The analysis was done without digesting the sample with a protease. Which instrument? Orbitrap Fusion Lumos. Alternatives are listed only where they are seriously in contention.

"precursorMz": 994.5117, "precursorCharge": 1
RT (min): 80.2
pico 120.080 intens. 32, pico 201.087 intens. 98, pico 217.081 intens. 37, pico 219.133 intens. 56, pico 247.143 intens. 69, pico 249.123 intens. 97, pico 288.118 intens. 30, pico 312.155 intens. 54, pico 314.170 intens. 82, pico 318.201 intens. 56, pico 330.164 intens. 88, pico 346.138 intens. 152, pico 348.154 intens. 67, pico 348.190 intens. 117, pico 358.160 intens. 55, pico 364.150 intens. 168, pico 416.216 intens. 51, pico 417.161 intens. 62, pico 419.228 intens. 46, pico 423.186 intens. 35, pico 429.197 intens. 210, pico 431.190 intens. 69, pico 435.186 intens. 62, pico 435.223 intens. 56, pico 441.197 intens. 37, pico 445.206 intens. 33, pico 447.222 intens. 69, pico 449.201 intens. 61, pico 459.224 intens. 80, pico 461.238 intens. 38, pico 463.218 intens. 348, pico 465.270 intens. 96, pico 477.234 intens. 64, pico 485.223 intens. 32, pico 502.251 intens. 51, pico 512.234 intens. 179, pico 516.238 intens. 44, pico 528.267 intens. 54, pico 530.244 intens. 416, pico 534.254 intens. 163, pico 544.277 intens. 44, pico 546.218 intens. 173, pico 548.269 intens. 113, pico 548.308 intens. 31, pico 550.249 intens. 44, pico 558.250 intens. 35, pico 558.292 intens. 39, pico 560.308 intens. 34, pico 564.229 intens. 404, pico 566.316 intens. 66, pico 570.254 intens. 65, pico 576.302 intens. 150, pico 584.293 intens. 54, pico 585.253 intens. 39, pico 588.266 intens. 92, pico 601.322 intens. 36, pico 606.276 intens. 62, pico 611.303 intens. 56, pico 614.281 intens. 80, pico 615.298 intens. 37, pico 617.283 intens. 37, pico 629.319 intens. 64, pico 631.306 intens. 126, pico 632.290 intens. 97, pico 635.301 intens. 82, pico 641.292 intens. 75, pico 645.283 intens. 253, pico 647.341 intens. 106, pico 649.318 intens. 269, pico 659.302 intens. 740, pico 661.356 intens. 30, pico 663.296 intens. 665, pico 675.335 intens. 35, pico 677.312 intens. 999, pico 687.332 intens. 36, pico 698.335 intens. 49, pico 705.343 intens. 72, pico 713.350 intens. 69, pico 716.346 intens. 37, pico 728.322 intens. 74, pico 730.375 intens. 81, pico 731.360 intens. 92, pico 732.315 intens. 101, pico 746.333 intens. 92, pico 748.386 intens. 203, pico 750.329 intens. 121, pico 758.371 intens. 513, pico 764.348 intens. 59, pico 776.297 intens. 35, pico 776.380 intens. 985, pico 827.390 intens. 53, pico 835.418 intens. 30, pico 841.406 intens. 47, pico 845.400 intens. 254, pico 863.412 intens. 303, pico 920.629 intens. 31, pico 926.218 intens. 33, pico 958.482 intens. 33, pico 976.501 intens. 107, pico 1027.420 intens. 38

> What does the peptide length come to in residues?
9 residues in total.

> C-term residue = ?
Leucine or isoleucine (L/I)

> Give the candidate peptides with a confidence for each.
AEIDTFVSL
Probability: 0.99

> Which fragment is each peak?
120.080 (Imm-F), 201.087 (b_2), 217.081 (DT internal), 219.133 (y_2), 247.143 (FV internal), 249.123 (TF internal), 312.155 (IDT-H2O internal), 314.170 (b_3), 318.201 (y_3), 330.164 (IDT internal), 346.138 (DTF-H2O internal), 348.190 (TFV internal), 358.160 (EID internal), 364.150 (DTF internal), 429.197 (b_4), 435.223 (TFVS internal), 463.218 (DTFV internal), 465.270 (y_4), 477.234 (IDTF internal), 502.251 (a_5), 512.234 (b_5-H2O), 530.244 (b_5), 548.308 (y_5-H2O), 566.316 (y_5), 649.318 (a_6), 659.302 (b_6-H2O), 677.312 (b_6), 748.386 (a_7), 758.371 (b_7-H2O), 776.380 (b_7), 835.418 (a_8), 845.400 (b_8-H2O), 863.412 (b_8), 976.501 (precursor-H2O)

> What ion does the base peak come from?
The peak at m/z 677.312 is the ion b_6, which here means the first 6 residues (AEIDTF), charge 1+.